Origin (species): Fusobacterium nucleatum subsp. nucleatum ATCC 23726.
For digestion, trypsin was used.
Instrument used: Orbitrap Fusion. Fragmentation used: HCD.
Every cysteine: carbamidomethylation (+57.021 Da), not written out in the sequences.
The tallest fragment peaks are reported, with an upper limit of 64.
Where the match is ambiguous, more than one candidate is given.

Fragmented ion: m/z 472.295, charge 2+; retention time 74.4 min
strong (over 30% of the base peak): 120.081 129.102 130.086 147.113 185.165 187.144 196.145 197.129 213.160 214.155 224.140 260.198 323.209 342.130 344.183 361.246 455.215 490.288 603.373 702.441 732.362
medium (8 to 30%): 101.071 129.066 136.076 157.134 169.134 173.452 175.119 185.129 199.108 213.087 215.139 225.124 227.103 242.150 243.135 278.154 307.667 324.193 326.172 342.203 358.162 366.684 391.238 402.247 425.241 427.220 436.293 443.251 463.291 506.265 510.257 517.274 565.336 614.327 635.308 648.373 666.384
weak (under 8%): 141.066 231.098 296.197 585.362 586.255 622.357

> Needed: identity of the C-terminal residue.
Lysine, symbol K.

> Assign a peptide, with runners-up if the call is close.
QLVLETLK
Match confidence: 99%

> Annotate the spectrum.
ion	m/z
a1	101.071
y1-H2O	129.102
y1-NH3	130.086
y1	147.113
a2	214.155
b2-H2O	224.140
b2-NH3	225.124
b2	242.150
y2	260.198
b3-H2O	323.209
b3-NH3	324.193
LET-H2O internal	326.172
VLE internal	342.203
LET internal	344.183
y3	361.246
b4-H2O	436.293
VLET internal	443.251
parent-H2O²⁺	463.291
y4	490.288
b5-H2O	565.336
y5-H2O	585.362
y5	603.373
b6-H2O	666.384
y6	702.441